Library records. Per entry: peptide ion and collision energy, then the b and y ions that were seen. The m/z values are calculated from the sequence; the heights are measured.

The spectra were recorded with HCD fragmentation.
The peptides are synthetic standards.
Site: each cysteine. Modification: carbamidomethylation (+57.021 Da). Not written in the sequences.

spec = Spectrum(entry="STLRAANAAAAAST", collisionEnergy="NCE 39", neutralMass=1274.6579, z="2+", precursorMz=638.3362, mzs=np.array([120.066, 189.087, 207.098, 278.135, 357.698, 393.217, 428.735, 458.272, 464.254, 499.773, 529.309, 600.346, 714.389, 785.426, 856.464, 927.501, 998.538, 1069.575]), intensities=np.array([28, 54, 42, 2, 25, 100, 60, 12, 17, 1, 8, 12, 34, 76, 71, 56, 28, 12]), assignment=["y1", "b2", "y2", "y3", "b7++", "b8++", "b9++", "b4", "b10++", "b11++", "b5", "b6", "b7", "b8", "b9", "b10", "b11", "b12"])

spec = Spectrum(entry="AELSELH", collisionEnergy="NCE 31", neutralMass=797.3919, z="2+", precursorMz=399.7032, mzs=np.array([156.077, 201.087, 269.161, 398.203, 485.235, 598.320, 727.362]), intensities=np.array([100, 43, 33, 9, 35, 27, 3]), assignment=["y1", "b2", "y2", "y3", "y4", "y5", "y6"])

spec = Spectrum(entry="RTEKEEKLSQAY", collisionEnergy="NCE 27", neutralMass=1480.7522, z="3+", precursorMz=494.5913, mzs=np.array([182.081, 253.118, 258.156, 322.672, 387.199, 451.241, 507.783, 515.294, 551.299, 615.328, 644.336, 650.846, 709.388, 773.379, 838.430, 901.474, 967.473, 1014.558]), intensities=np.array([56, 18, 1, 3, 8, 5, 10, 5, 7, 40, 3, 100, 1, 3, 1, 2, 2, 2]), assignment=["y1", "y2", "b2", "b5++", "b3", "b7++", "b8++", "b4", "b9++", "b10++", "b5", "b11++", "y6", "b6", "y7", "b7", "y8", "b8"])

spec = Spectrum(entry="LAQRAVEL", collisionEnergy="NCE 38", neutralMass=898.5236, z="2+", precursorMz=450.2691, mzs=np.array([132.102, 185.128, 235.148, 261.145, 270.666, 313.187, 469.288, 540.325, 587.351, 639.394, 715.410, 768.436, 786.447]), intensities=np.array([63, 19, 6, 4, 3, 3, 51, 60, 14, 38, 63, 41, 100]), assignment=["y1", "b2", "b4++", "y2", "b5++", "b3", "b4", "b5", "y5", "b6", "y6", "b7", "y7"])

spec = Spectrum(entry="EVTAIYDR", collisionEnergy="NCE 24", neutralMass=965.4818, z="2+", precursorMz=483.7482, mzs=np.array([175.119, 229.118, 283.650, 290.146, 319.169, 330.166, 369.693, 401.203, 453.209, 566.293, 637.330, 738.378, 837.446]), intensities=np.array([8, 18, 4, 9, 2, 4, 10, 3, 88, 73, 44, 100, 1]), assignment=["y1", "b2", "y4++", "y2", "y5++", "b3", "y6++", "b4", "y3", "y4", "y5", "y6", "y7"])

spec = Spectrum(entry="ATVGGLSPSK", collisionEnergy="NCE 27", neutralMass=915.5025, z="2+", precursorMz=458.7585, mzs=np.array([147.113, 173.092, 234.145, 329.182, 331.198, 372.716, 418.230, 423.240, 531.314, 588.335, 645.357, 744.425, 845.473]), intensities=np.array([2, 23, 2, 2, 18, 17, 10, 2, 3, 19, 100, 50, 2]), assignment=["y1", "b2", "y2", "b4", "y3", "y8++", "y4", "y9++", "y5", "y6", "y7", "y8", "y9"])

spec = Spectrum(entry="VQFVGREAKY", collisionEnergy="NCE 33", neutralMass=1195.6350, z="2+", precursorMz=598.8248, mzs=np.array([182.081, 228.134, 310.176, 375.203, 381.213, 485.261, 508.288, 549.291, 666.357, 687.394, 723.378, 816.436, 822.447, 887.473, 969.515, 1015.568, 1097.574]), intensities=np.array([9, 53, 7, 13, 3, 8, 2, 7, 2, 2, 28, 5, 32, 9, 100, 4, 5]), assignment=["y1", "b2", "y2", "b3", "y3", "y8++", "b9++", "y9++", "y5", "b6", "y6", "b7", "y7", "b8", "y8", "b9", "y9"])

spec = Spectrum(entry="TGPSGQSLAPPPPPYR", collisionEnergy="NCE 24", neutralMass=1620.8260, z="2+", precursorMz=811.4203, mzs=np.array([175.119, 435.235, 528.241, 532.288, 615.273, 629.341, 726.393, 728.357, 732.386, 760.896, 799.394, 823.446, 894.483, 896.447, 993.500, 1007.567, 1090.553, 1094.599, 1222.658, 1279.679]), intensities=np.array([1, 1, 5, 5, 2, 6, 9, 6, 10, 1, 29, 100, 21, 2, 3, 5, 2, 8, 2, 2]), assignment=["y1", "y3", "b6", "y4", "b7", "y5", "y6", "b8", "y14++", "y15++", "b9", "y7", "y8", "b10", "b11", "y9", "b12", "y10", "y11", "y12"])

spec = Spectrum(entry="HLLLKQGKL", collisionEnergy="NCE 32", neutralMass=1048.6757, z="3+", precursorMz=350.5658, mzs=np.array([132.102, 159.113, 251.150, 260.197, 317.218, 364.234, 367.240, 395.750, 400.274, 445.277, 459.798, 477.318, 573.372, 686.456, 799.540]), intensities=np.array([13, 3, 100, 12, 12, 54, 1, 2, 1, 7, 1, 13, 9, 7, 3]), assignment=["y1", "y3++", "b2", "y2", "y3", "b3", "b6++", "b7++", "y7++", "y4", "b8++", "b4", "y5", "y6", "y7"])

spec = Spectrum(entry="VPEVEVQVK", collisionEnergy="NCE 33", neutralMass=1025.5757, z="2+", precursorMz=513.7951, mzs=np.array([147.113, 197.128, 246.181, 326.171, 374.240, 464.261, 473.308, 554.282, 602.351, 653.350, 701.419, 781.409, 830.462, 927.515]), intensities=np.array([11, 5, 4, 8, 5, 100, 9, 5, 14, 1, 34, 4, 33, 14]), assignment=["y1", "b2", "y2", "b3", "y3", "y8++", "y4", "b5", "y5", "b6", "y6", "b7", "y7", "y8"])

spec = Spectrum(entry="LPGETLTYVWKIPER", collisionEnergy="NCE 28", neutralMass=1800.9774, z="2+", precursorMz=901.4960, mzs=np.array([175.119, 211.144, 268.166, 397.208, 401.214, 498.256, 514.298, 611.340, 642.393, 652.872, 703.396, 712.388, 767.917, 796.428, 828.473, 844.954, 875.451, 927.541, 974.519, 1090.604, 1160.599, 1191.652, 1288.694, 1304.736, 1401.778, 1405.784, 1534.826, 1591.848, 1627.873, 1688.901]), intensities=np.array([8, 5, 3, 12, 52, 11, 20, 6, 14, 2, 8, 5, 3, 13, 30, 100, 6, 21, 9, 22, 3, 29, 7, 12, 13, 12, 1, 9, 2, 1]), assignment=["y1", "b2", "b3", "b4", "y3", "b5", "y4", "b6", "y5", "y10++", "y11++", "b7", "y12++", "y13++", "y6", "y14++", "b8", "y7", "b9", "y8", "b10", "y9", "b11", "y10", "b12", "y11", "y12", "y13", "b14", "y14"])